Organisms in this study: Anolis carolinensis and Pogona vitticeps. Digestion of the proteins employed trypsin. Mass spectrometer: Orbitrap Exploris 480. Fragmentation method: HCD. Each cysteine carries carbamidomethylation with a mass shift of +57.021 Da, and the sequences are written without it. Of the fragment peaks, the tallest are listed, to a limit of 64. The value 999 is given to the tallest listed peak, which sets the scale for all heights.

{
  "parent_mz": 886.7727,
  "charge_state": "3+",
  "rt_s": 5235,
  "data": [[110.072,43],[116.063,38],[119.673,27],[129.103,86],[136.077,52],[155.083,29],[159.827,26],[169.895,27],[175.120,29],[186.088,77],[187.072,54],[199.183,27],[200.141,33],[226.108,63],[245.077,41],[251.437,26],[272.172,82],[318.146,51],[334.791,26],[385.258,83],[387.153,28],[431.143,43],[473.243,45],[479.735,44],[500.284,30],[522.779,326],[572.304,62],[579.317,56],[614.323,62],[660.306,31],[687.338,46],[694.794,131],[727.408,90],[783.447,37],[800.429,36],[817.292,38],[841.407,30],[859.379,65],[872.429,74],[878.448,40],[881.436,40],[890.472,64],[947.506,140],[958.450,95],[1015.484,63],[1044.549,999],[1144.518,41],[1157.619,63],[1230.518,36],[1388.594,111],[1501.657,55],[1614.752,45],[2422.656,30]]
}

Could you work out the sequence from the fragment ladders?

The neutral mass calculated from the precursor m/z 886.7727 and charge 3+ is 2657.296 Da.

Starting from water plus a proton (19.018), the y series reads from the C-terminus:
y1 175.120: +156.102 = R
y2 272.172: +97.052 = P
y3 385.258: +113.086 = L/I
y4 500.284: +115.026 = D
y5 614.323: +114.039 = N
y6 727.408: +113.085 = L/I
y7 890.472: +163.064 = Y
y8 947.506: +57.034 = G
y9 1044.549: +97.043 = P
y10 1157.619: +113.070 = L/I
Whole peptide (MH+) minus the last y ion: 1500.68 = unidentified residues

b-ion series, N-terminus onward, starting at 1.007 (a proton):
b ion 473.243: +472.236 = unidentified residues
b ion 572.304: +99.061 = V
b ion 687.338: +115.034 = perhaps D
b ion 859.379: +172.041 = perhaps D + G (order unknown)
b ion 958.450: +99.071 = V
b ion 1015.484: +57.034 = G
b ion 1144.518: +129.034 = E
b ion 1388.594: +244.076 = perhaps D + E, or M(+15.99) + P (order unknown)
b ion 1614.752: +226.158 = perhaps L/I + L/I

Across the two ladders, b 1388.594 to the complement of y 1157.619: 113.10 = L/I

Combined: [472.236 Da]V[115.034 Da][172.041 Da]VGE[244.076 Da]LLPGYLNDLPR. These steps give only the mass of each gap. L stands for leucine or isoleucine, which have the same mass.

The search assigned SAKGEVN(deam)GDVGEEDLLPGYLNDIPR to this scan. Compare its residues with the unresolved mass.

472.236 = SAKGE (calculated 472.228)
115.034 = N(deam) (calculated 115.027)
172.041 = GD (calculated 172.048)
244.076 = ED (calculated 244.070)
The whole peptide comes to 2657.282 Da, against 2657.296 measured.

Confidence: 0.98
Matched peaks: 136.077: imm. Y, 155.083: PG internal, 175.120: y1, 187.072: GE internal, 200.141: AK internal, 245.077: ED internal, 272.172: y2, 318.146: PGY internal, 385.258: y3, 387.153: VN(deam)GD internal, 431.143: GEED internal, 473.243: b5, 479.735: b10²⁺, 500.284: y4, 522.779: y9²⁺, 572.304: b6, 579.317: y10²⁺, 614.323: y5, 687.338: b7, 694.794: b14²⁺, 727.408: y6, 859.379: b9, 890.472: y7, 947.506: y8, 958.450: b10, 1015.484: b11, 1044.549: y9, 1144.518: b12, 1157.619: y10, 1388.594: b14, 1501.657: b15, 1614.752: b16